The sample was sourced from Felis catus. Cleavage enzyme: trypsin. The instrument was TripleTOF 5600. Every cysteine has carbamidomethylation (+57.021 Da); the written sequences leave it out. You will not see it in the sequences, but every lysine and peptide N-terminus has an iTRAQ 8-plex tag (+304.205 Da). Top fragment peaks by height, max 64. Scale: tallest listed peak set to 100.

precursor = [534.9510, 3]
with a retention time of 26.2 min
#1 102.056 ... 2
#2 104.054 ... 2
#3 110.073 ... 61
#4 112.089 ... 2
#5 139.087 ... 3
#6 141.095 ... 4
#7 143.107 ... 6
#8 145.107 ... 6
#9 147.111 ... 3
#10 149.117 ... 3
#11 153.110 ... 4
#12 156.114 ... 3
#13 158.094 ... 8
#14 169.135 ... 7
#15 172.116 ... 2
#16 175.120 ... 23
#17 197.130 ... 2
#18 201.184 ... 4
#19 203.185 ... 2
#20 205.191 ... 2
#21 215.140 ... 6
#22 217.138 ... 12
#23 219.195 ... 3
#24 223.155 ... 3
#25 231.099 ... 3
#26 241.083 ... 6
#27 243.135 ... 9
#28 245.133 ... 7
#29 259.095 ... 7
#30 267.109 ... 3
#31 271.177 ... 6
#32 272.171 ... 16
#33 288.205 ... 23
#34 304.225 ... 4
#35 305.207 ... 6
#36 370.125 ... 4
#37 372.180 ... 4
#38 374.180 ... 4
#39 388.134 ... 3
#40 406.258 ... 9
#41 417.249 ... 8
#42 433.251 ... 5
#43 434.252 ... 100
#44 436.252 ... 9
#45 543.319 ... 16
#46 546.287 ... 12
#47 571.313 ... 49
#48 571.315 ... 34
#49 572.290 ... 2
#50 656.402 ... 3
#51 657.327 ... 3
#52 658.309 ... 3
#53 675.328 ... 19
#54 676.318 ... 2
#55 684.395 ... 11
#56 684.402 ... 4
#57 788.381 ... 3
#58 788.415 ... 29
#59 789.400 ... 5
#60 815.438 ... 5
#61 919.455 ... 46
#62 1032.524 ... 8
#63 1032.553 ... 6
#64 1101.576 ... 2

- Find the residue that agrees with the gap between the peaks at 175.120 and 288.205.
  The residue matching the gap of 113.085 is leucine or isoleucine (L/I), residue mass 113.084.

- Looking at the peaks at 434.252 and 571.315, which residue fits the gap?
  The residue mass of histidine (H) is 137.059, which matches the gap of 137.063.

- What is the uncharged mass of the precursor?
  1601.831 Da, found by subtracting 1.00728 from the m/z and multiplying the difference by 3.

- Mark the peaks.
  y1 +R 175.120 | y2 +L 288.205 | y3 +E 417.249 | y4 +E 546.287 | y5 +E 675.328 | y6 +L 788.415 | y7 +M 919.455 | y8 +L 1032.553 | b1 +E 434.252 | b2 +H 571.315 | b3 +L 684.395 | b4 +M 815.438 | y1-NH3 158.094 | y2-NH3 271.177 | y5-H2O 657.327 | y5-NH3 658.309 | a1 406.258 | a2 543.319 | a3 656.402 | int. LE-CO 215.140 | int. LM-CO 217.138 | int. EE-CO 231.099 | int. EE-H2O 241.083 | int. LE 243.135 | int. LM 245.133 | int. EE 259.095 | int. EEE-H2O 370.125 | int. EEE 388.134 | immonium E 102.056 | immonium M 104.054 | immonium H 110.073

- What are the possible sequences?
  EHLMLEEELR
Confidence in the match: 0.99
Other candidates: n/a

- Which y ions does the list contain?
  y1, y2, y3, y4, y5, y6, y7 and y8.

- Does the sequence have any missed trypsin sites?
  No missed cleavages.